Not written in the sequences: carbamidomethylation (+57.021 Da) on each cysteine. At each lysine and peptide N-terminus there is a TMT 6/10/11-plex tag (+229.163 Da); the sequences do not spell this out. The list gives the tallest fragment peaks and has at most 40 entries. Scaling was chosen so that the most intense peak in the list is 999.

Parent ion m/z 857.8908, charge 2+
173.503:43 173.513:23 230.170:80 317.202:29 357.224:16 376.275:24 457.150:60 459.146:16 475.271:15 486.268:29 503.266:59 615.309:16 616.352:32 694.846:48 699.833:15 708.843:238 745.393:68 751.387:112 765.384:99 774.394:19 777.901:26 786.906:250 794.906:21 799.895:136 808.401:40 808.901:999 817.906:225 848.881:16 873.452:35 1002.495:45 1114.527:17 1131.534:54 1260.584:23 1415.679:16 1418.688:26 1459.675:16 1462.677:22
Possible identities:
* SGELEQEEERLS(ph) (prob. 99%)
Modified residues: phosphorylation on S12; Formula: C64[13C]4H113N17[15N]O31P; Monoisotopic mass: 1713.7661 Da; Mass error: +0.5 ppm; Share of listed intensity explained: 62%; Backbone bonds with an ion: 10 of 11; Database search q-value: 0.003; Protein: Chromogranin-A (CHGA, P10645); Species: Homo sapiens; Neutral mass: 1713.767 Da; Termini: one end was not made by the enzyme; Stretches of unproven order: G2-E3
Matched peaks: p-H3PO4^2 at 808.901 | b10^2 at 708.843 | b11^2 at 765.384 | intact tag at 230.170 | b5 at 745.393 | b3 at 503.266 | b8 at 1131.534 | b7 at 1002.495 | b6 at 873.452 | b4 at 616.352 | y4-H3PO4 at 486.268 | b1 at 317.202 | b9 at 1260.584 | y5-H3PO4 at 615.309 | p-H2O^2 at 848.881 | y3-H3PO4 at 357.224 | b10-H2O^2 at 699.833 | a3 at 475.271

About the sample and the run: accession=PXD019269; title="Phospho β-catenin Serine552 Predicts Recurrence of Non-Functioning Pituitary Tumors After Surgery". Species of origin: Homo sapiens. The sample: material: pituitary tumour tissue; clinical group: non-functioning pituitary tumour; extract: TiO2 phosphopeptide enrichment; tmt channels: non-invasive/non-recurrent (126), invasive (127, 129), recurrent (130); fraction: bRPLC fraction 9. Digestion protease: trypsin. Setup: LTQ Orbitrap, HCD.